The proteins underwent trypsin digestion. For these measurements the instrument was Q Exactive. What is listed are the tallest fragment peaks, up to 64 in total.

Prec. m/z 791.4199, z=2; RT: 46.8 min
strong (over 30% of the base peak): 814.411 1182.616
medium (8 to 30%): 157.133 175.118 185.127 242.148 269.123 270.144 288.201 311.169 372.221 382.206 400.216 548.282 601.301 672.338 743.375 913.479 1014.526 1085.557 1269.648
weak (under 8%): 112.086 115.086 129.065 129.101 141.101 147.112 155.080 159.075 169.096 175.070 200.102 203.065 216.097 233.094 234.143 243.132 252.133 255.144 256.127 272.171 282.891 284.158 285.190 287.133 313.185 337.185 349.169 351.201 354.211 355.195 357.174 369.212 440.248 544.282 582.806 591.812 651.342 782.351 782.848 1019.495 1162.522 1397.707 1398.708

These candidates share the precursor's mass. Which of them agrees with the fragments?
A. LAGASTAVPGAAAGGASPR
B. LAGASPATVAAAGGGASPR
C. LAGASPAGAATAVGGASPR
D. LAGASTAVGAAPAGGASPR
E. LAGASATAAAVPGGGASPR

Best fit: B
For the b and y ions, the match counts are 12 for A, 18 for B, 13 for C, 11 for D and 12 for E.

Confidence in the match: very high
Assigned peaks: {"112.086": "imm. R-NH3", "129.065": "internal AG", "141.101": "internal PA-CO", "157.133": "a2", "159.075": "internal AS", "169.096": "internal PA", "175.118": "y1", "185.127": "b2", "200.102": "internal AGA", "216.097": "internal GAS", "242.148": "b3", "252.133": "internal PAT-H2O", "255.144": "y2-NH3", "256.127": "internal ASP", "270.144": "internal PAT", "272.171": "y2", "285.190": "a4", "287.133": "internal AGAS", "313.185": "b4", "357.174": "internal SPAT", "369.212": "internal PATV", "372.221": "a5", "382.206": "b5-H2O", "400.216": "b5", "440.248": "internal PATVA", "544.282": "y6", "582.806": "y14-H2O²⁺", "591.812": "y14²⁺", "601.301": "y7", "651.342": "b8-H2O", "672.338": "y8", "743.375": "y9", "814.411": "y10", "913.479": "y11", "1014.526": "y12", "1085.557": "y13", "1182.616": "y14", "1269.648": "y15", "1397.707": "y17", "1398.708": "y17 iso1"}